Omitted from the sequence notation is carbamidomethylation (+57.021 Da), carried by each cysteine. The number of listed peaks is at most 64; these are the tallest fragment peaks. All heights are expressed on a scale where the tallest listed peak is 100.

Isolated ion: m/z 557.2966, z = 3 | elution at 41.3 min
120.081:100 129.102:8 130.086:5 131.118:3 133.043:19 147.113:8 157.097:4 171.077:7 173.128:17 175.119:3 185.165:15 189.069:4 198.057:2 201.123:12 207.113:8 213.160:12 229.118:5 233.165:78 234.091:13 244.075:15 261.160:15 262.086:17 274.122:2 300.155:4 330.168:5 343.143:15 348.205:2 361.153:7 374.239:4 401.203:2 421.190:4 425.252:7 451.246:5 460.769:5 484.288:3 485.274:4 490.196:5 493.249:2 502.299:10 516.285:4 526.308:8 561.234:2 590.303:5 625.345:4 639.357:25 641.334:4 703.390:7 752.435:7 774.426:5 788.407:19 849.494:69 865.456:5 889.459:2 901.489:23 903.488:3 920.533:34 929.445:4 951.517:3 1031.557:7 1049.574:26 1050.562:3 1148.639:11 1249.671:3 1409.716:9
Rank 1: FLCTVEAPIHQNIK
Estimated confidence: 99%
Molecular formula: C75H120N20O21S
Calculated monoisotopic mass: 1668.8658 Da
Error: +1.3 ppm
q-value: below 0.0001
Ion assignments: {"120.081": "immonium F", "129.102": "y1-H2O", "130.086": "y1-NH3", "133.043": "immonium C(cam)", "147.113": "y1", "173.128": "TV-CO internal", "201.123": "TV internal", "229.118": "VE internal", "233.165": "a2", "234.091": "CT-CO internal", "244.075": "CT-H2O internal", "261.160": "b2", "262.086": "CT internal", "274.122": "LC internal", "300.155": "VEA internal", "330.168": "TVE internal", "343.143": "CTV-H2O internal", "348.205": "PIH internal", "361.153": "CTV internal", "374.239": "y3", "401.203": "TVEA internal", "421.190": "b3", "425.252": "y7^2", "460.769": "y8^2", "484.288": "y4-H2O", "485.274": "y4-NH3", "490.196": "CTVE internal", "493.249": "IHQN internal", "502.299": "y4", "516.285": "y9-H2O^2", "590.303": "PIHQN internal", "625.345": "y11^2", "639.357": "y5", "703.390": "PIHQNI internal", "752.435": "y6", "849.494": "y7", "920.533": "y8", "1031.557": "y9-H2O", "1049.574": "y9", "1148.639": "y10", "1249.671": "y11", "1409.716": "y12"}
Likely co-fragmented peptide: VIIFDHTIR [z=2] - y1 175.119, b2 213.160, y4 526.308, y5 641.334, y6 788.407, y7 901.489

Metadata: Organism of origin: Sordaria macrospora. Digested with trypsin.